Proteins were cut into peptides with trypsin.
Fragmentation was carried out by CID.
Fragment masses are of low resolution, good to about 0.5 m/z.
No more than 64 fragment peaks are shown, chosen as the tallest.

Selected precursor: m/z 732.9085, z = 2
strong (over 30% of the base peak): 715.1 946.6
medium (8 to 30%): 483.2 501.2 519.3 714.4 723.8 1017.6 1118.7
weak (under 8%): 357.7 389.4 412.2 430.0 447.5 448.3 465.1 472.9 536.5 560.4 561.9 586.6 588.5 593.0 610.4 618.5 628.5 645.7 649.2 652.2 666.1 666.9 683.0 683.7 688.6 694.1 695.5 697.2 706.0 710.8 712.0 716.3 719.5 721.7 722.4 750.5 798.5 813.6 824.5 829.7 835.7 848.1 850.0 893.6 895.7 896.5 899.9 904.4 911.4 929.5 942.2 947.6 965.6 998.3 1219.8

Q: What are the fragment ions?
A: y4 536.5, y6 +TI 750.5, y8 +PV 946.6, y9 +A 1017.6, y10 +T 1118.7, y11 +T 1219.8, y11(2+) 610.4, b6 519.3, b6-H2O 501.2, precursor-H2O(2+) 723.8, y8 isotope 947.6

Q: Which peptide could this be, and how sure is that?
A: SSATTAPVTIFITR
Posterior probability: 0.99